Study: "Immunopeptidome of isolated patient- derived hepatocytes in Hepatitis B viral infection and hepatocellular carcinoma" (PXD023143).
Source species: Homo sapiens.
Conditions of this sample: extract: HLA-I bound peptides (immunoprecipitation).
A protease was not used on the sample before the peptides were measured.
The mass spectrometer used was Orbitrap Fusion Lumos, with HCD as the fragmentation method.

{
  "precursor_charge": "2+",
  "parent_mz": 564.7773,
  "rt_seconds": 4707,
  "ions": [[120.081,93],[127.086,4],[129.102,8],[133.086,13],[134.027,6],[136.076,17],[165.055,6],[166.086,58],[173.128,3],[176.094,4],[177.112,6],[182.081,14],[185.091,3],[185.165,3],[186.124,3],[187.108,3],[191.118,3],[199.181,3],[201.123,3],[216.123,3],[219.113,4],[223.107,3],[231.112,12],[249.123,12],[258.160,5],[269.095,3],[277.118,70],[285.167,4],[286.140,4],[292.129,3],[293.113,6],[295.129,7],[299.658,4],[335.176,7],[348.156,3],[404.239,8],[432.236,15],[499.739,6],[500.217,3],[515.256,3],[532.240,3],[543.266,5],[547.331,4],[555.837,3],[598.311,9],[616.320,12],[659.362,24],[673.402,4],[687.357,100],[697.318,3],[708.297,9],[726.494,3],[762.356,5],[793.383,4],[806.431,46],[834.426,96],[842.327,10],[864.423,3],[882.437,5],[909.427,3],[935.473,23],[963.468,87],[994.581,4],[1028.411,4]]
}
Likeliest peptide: RQFPSAFEF
Conf.: almost certain
Precursor mass error: +0.0 ppm | Explained intensity: 75% | Protein match: Phosphatidylinositol-3-phosphate phosphatase MTMR1 (MTMR1, Q13613) | Position in protein: 513-521 | Order taken from the database: R1-Q2, P4-S5
Assignments: imm F at 120.081; y1 at 166.086; internal PS at 185.091; internal AF-CO at 191.118; internal AF at 219.113; y2-H2O at 277.118; b2 at 285.167; y2 at 295.129; b5-H2O++ at 299.658; b6-H2O++ at 335.176; internal AFE at 348.156; a3 at 404.239; b3 at 432.236; internal PSAFE at 532.240; b5-H2O at 598.311; b5 at 616.320; a6 at 659.362; b6 at 687.357; y6 at 697.318; a7 at 806.431; b7 at 834.426; a8 at 935.473; b8 at 963.468